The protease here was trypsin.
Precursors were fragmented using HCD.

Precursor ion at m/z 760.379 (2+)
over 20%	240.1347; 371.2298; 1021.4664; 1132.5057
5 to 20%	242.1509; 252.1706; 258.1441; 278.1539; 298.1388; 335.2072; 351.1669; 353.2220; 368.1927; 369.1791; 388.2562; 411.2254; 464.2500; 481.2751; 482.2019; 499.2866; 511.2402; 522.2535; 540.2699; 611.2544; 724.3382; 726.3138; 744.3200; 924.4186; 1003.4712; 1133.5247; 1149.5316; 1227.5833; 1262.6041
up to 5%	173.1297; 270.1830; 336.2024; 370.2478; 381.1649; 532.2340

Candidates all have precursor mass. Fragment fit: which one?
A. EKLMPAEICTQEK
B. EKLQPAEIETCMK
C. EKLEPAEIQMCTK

Candidate B, EKLQPAEIETCMK. Matching the b and y ions to the spectrum gives 4 for A, 12 for B and 6 for C.

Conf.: 0.99
Explained peaks:
b2-H2O 240.13
internal LQ 242.15
b2 258.14
y2 278.15
internal PAE 298.14
b3-H2O 353.22
internal KLQ 370.25
b3 371.23
y3 381.16
internal PAEI 411.23
b4-H2O 481.28
b4 499.29
y9²⁺ 511.24
internal PAEIE 540.27
y5 611.25
y6 724.34
y8 924.42
y9-H2O 1003.47
y9 1021.47
y10-NH3 1132.51
y10 1149.53
y11 1262.60